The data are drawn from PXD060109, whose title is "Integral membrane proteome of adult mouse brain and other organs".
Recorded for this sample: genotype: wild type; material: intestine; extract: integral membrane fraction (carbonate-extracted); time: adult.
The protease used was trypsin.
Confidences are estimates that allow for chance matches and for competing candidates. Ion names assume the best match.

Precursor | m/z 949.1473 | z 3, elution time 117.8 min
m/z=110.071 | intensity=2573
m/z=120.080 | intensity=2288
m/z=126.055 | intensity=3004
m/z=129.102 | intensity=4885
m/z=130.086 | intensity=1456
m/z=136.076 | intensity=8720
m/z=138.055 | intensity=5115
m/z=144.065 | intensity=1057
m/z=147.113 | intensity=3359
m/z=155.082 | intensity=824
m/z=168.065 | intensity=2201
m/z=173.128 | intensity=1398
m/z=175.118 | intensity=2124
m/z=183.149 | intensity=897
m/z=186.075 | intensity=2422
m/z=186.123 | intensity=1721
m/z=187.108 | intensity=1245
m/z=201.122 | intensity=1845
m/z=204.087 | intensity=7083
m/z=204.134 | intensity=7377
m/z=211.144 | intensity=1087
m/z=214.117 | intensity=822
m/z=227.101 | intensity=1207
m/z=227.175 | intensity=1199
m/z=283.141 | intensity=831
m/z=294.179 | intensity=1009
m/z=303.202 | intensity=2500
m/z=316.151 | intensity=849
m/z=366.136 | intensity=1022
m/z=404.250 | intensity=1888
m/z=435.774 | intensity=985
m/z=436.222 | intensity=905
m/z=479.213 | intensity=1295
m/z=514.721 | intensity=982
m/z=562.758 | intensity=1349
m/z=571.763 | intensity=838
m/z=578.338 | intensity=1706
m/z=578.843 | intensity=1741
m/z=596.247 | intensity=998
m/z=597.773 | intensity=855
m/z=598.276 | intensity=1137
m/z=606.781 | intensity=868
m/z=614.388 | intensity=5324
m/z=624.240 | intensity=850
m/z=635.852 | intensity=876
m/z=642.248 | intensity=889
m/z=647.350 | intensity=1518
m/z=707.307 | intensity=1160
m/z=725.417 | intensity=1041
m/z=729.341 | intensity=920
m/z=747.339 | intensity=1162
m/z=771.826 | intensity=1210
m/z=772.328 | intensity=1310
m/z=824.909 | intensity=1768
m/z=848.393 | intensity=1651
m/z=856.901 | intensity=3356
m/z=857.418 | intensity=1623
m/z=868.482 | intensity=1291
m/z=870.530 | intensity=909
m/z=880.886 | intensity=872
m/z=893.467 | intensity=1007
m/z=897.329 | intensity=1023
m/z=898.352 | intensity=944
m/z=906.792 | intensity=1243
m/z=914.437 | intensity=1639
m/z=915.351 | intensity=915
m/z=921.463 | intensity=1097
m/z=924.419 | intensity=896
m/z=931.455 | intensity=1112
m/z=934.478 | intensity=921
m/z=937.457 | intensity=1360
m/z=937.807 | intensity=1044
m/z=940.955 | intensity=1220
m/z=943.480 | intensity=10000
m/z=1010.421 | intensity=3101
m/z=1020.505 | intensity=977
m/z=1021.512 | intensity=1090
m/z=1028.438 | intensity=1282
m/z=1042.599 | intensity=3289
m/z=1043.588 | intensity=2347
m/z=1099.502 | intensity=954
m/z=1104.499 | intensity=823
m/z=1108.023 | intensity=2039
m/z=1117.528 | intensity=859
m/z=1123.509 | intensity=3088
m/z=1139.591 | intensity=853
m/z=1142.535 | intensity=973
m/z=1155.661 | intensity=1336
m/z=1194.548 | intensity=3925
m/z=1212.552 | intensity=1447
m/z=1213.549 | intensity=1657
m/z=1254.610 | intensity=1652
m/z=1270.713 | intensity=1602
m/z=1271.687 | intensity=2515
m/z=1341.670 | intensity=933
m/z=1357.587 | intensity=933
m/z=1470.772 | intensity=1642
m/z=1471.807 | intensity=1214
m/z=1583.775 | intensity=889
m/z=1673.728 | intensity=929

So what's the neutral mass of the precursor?
The calculation (m/z − 1.00728) × 3 returns 2844.420 Da.

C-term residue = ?
It is lysine (K).

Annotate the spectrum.
y1 = 147.113, y2 = 204.134, y3 = 303.202, y4 = 404.250, y6 = 614.388, y8 = 870.530, y8^2 = 435.774, y10 = 1042.599, y11 = 1155.661, y11^2 = 578.338, y12 = 1270.713, y12^2 = 635.852, b2 = 227.101, b5 = 642.248, b8 = 915.351, b9 = 1028.438, b9^2 = 514.721, b11 = 1212.552, b11^2 = 606.781, y1-H2O = 129.102, y1-NH3 = 130.086, y2-H2O = 186.123, y2-NH3 = 187.108, y7-NH3 = 725.417, b5-H2O = 624.240, b8-H2O = 897.329, b9-H2O = 1010.421, b10-H2O = 1123.509, b11-H2O = 1194.548, b11-H2O^2 = 597.773, b12-H2O = 1357.587, b20-NH3^2 = 1108.023, b25-NH3^2 = 1341.670, prec-NH3^3 = 943.480, int. SI-CO = 173.128, int. PL-CO = 183.149, int. SI = 201.122, int. PL = 211.144, int. IL = 227.175, int. SID = 316.151, int. YSID = 479.213, imm. H = 110.071, imm. Y = 136.076, y11^2 isotope = 578.843, b11-H2O^2 isotope = 598.276, b11 isotope = 1213.549

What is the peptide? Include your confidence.
EPYDHGSEILAYSIDLGDKQPLTVGK
ID confidence: 99%
Alternative assignments: -